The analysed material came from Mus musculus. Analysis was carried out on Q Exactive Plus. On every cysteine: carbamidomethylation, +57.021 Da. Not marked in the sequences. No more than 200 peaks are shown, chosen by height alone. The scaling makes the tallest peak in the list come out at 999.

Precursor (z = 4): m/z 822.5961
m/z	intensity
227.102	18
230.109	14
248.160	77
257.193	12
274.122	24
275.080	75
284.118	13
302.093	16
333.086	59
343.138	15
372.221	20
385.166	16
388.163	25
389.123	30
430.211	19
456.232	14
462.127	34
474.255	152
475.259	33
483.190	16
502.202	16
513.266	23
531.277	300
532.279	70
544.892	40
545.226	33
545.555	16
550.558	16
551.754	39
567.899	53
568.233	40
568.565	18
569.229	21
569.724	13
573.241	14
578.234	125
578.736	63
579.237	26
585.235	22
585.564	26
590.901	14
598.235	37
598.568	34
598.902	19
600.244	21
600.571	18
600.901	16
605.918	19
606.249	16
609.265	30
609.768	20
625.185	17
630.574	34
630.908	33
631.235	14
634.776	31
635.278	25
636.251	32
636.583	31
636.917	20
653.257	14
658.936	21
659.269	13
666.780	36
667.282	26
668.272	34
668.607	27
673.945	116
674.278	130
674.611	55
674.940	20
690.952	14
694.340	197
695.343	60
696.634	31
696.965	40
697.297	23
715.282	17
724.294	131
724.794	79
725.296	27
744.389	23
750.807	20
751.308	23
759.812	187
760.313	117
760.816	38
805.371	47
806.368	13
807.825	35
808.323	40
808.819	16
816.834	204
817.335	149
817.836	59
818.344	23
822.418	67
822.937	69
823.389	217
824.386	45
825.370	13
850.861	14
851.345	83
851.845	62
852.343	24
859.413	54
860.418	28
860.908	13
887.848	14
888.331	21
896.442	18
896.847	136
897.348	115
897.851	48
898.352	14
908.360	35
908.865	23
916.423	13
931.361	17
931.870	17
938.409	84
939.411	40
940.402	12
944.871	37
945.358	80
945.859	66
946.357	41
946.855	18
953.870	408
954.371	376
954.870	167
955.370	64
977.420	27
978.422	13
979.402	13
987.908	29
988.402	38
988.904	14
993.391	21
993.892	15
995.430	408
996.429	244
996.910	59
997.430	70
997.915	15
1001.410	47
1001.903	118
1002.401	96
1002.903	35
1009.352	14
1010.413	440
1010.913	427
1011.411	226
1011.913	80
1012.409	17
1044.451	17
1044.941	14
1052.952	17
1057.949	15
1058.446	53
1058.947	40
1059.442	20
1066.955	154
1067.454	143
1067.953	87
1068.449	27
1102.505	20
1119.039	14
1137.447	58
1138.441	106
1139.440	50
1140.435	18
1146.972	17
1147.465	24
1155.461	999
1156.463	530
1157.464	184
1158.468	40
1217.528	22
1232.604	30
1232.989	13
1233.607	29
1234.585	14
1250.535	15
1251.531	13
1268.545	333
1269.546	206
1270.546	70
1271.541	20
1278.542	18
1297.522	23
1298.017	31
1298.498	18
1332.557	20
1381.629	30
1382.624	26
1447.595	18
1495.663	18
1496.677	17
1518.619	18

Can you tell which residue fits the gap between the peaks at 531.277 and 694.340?
The separation is 163.063, consistent with tyrosine (Y) at residue mass 163.063.

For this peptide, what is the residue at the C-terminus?
Lysine (K).

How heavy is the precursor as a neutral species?
Evaluating 4 × (m/z − 1.00728) gives 3286.355 Da.

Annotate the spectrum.
int. PE 227.10
y2 248.16
int. IC 274.12
int. NC 275.08
int. GED 302.09
int. CGD 333.09
b3 372.22
int. GPET 385.17
int. CNL 388.16
int. NCN 389.12
b7++ 430.21
int. CGDE 462.13
y4 474.26
y4 isotope 475.26
int. NCNL 502.20
y5-H2O 513.27
y5 531.28
y5 isotope 532.28
b15+++ 544.89
b15+++ isotope 545.23
b15+++ 2nd isotope 545.56
b10++ 551.75
y10-H2O++ 569.23
y10-H2O++ isotope 569.72
y10++ 578.23
y10++ isotope 578.74
y10++ 2nd isotope 579.24
b16+++ 598.24
b16+++ isotope 598.57
b16+++ 2nd isotope 598.90
b11++ 609.27
b11++ isotope 609.77
y11++ 634.78
y11++ isotope 635.28
b17+++ 636.25
b17+++ isotope 636.58
b17+++ 2nd isotope 636.92
b12++ 666.78
b12++ isotope 667.28
b18+++ 673.95
b18+++ isotope 674.28
b18+++ 2nd isotope 674.61
b18+++ 3rd isotope 674.94
y6 694.34
y6 isotope 695.34
b13-H2O++ 715.28
b13++ 724.29
b13++ isotope 724.79
b13++ 2nd isotope 725.30
b6 744.39
b14-H2O++ 750.81
b14-H2O++ isotope 751.31
b14++ 759.81
b14++ isotope 760.31
b14++ 2nd isotope 760.82
y7-H2O 805.37
y7-H2O isotope 806.37
b15-H2O++ 807.83
b15-NH3++ 808.32
b15-NH3++ isotope 808.82
b15++ 816.83
b15++ isotope 817.34
b15++ 2nd isotope 817.84
b15++ 3rd isotope 818.34
b7 859.41
b7 isotope 860.42
b16-H2O++ 887.85
b16-NH3++ 888.33
b16++ 896.85
b16++ isotope 897.35
b16++ 2nd isotope 897.85
b16++ 3rd isotope 898.35
y8 938.41
y8 isotope 939.41
y8 2nd isotope 940.40
b17-H2O++ 944.87
b17-NH3++ 945.36
b17-NH3++ isotope 945.86
b17-NH3++ 2nd isotope 946.36
b17-NH3++ 3rd isotope 946.86
b17++ 953.87
b17++ isotope 954.37
b17++ 2nd isotope 954.87
b17++ 3rd isotope 955.37
y9-H2O 977.42
y9-H2O isotope 978.42
y9 995.43
y9 isotope 996.43
y9 2nd isotope 997.43
b18-H2O++ 1001.41
b18-NH3++ 1001.90
b18-NH3++ isotope 1002.40
b18-NH3++ 2nd isotope 1002.90
b18++ 1010.41
b18++ isotope 1010.91
b18++ 2nd isotope 1011.41
b18++ 3rd isotope 1011.91
b19-H2O++ 1057.95
b19-NH3++ 1058.45
b19-NH3++ isotope 1058.95
b19-NH3++ 2nd isotope 1059.44
b19++ 1066.96
b19++ isotope 1067.45
b19++ 2nd isotope 1067.95
b19++ 3rd isotope 1068.45
b10 1102.51
y10-H2O 1137.45
y10-NH3 1138.44
y10-NH3 isotope 1139.44
y10-NH3 2nd isotope 1140.44
b20++ 1146.97
b20++ isotope 1147.47
y10 1155.46
y10 isotope 1156.46
y10 2nd isotope 1157.46
y10 3rd isotope 1158.47
b11 1217.53
b22++ 1232.99
y11-H2O 1250.54
y11-H2O isotope 1251.53
y11 1268.55
y11 isotope 1269.55
y11 2nd isotope 1270.55
y11 3rd isotope 1271.54
b23++ 1297.52
b23++ isotope 1298.02
b23++ 2nd isotope 1298.50
b12 1332.56
y12 1381.63
y12 isotope 1382.62
y13 1495.66
y13 isotope 1496.68
b14 1518.62

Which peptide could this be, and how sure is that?
KKDKEDDGGEDDDANCNLICGDEYGPETK
Certainty: 99%